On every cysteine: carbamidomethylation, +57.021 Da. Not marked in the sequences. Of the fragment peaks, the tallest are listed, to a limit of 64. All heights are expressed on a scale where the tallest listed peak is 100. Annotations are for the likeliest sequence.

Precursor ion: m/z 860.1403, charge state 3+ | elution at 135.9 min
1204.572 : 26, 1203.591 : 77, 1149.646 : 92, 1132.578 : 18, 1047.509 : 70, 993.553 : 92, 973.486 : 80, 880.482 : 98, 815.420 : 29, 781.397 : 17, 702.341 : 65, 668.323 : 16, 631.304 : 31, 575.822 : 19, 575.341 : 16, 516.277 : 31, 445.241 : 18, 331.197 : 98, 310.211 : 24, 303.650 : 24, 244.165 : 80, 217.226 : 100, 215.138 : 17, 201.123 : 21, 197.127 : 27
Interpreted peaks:
- int(PV), 197.127
- int(LT), 215.138
- b(3), 310.211
- y(3), 331.197
- y(4), 445.241
- y(5), 516.277
- y(6), 631.304
- int(PVIEND), 668.323
- y(7), 702.341
- b(7), 781.397
- y(8), 815.420
- b(8), 880.482
- y(10), 973.486
- b(9), 993.553
- b(11), 1149.646
- y(12), 1203.591
Potential peptides:
  LPVIENDVLVGLLTEGTIADANPSK (confidence 0.99)
PTMs: none; Formula: C114H192N28O39; Theoretical neutral mass: 2577.3901 Da; Mass error: +3.5 ppm; Intensity explained: 68%; Backbone bonds with an ion: 13 of 24; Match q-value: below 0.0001; Protein: CBS domain-containing protein (IGS65_000445, A0AAX1K3D0); Position in protein: 35-59; Protein's organism: Streptococcus mutans; Order not fixed by the main ion series: L1-V3, I4-D7, V10-G11, T14-E15, G16-T17, P23-K25

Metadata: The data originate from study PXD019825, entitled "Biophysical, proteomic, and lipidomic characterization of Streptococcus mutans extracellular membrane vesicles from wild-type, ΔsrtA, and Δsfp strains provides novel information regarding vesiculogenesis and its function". The sample under study is from Streptococcus mutans serotype C. The sample: material: cytoplasmic membrane; medium: Terleckyj defined medium; genotype: srtA deletion. Protein cleavage by trypsin. The instrument used was Q Exactive HF.